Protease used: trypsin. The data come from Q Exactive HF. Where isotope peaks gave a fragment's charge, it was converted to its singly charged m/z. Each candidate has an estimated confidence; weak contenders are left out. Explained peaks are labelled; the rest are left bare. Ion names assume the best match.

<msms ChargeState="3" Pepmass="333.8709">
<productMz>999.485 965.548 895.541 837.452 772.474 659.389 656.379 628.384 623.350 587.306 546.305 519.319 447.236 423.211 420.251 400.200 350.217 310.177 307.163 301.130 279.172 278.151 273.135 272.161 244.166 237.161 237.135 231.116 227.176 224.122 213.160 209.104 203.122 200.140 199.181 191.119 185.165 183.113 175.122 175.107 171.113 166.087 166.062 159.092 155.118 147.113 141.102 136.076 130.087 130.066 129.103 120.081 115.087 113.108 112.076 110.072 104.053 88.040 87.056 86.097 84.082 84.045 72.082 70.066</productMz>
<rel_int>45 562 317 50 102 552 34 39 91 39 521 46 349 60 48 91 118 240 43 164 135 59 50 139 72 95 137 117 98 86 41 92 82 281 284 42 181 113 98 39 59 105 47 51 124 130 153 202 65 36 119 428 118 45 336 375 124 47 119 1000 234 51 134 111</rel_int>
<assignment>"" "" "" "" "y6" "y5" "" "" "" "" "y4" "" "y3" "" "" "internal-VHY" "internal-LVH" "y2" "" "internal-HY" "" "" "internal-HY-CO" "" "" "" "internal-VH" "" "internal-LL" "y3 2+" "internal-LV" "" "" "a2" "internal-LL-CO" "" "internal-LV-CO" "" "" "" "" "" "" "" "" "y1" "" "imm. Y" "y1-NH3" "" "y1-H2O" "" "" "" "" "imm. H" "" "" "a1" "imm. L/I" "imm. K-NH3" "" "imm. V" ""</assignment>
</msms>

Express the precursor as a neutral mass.
998.591 Da = 3 × (m/z − 1.00728).

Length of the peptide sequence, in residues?
8 residues.

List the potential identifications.
NLLLVHYK
Assignment confidence: high, 99%

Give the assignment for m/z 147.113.
The peak at m/z 147.113 belongs to y1, i.e. the last residue (K), charge 1+.

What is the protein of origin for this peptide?
PRO22 (pro22, A0A8S8ZZ05), residues 911 to 918.

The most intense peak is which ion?
m/z 86.097 is imm. L/I: the immonium ion of leucine or isoleucine.